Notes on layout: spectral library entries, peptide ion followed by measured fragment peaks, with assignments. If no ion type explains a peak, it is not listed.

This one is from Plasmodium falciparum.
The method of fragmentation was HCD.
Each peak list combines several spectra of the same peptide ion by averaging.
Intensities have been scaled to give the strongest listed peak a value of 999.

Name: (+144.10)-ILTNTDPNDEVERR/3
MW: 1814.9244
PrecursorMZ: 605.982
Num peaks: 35
145.11 77 whole tag
166.11 77 y2++
175.12 88 y1
212.10 31 int PN
216.10 24 int TN
230.20 29 a1
258.19 43 b1
280.17 18 y4++
313.21 21 y2-H2O
314.19 20 y2-NH3
327.13 32 int DPN
331.22 45 y2
335.68 18 y5-H2O++
344.69 87 y5++
371.28 27 b2
443.24 25 y3-NH3
454.31 39 b3-H2O
472.32 17 b3
498.75 21 y8-H2O++
499.24 74 y8-NH3++
507.75 999 y8++
542.30 20 y4-NH3
559.33 18 y4
586.37 37 b4
600.31 23 prec-NH3+++
671.35 24 y5-NH3
672.81 17 y11++
688.37 24 y5
723.33 47 y12++
779.88 97 y13++
786.37 21 y6-NH3
802.44 173 b6
900.42 28 y7-NH3
997.47 27 y8-NH3
1014.50 17 y8
Match probability: 0.99

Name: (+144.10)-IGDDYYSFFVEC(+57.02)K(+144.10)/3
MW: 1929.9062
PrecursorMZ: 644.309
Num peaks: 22
102.06 84 E immonium
136.08 999 Y immonium
145.11 258 whole tag
201.12 86 int VE-CO
229.12 67 int VE
258.19 102 b1
291.22 871 y1
430.24 270 b3
451.25 656 y2
527.26 138 b4-H2O
545.27 821 b4
562.28 275 y3-H2O
580.29 469 y3
679.36 342 y4
680.35 148 a5
708.34 480 b5
826.43 164 y5
843.40 68 a6
871.40 152 b6
940.42 370 b7-H2O
958.43 125 b7
1087.49 82 b8-H2O
Match probability: 0.99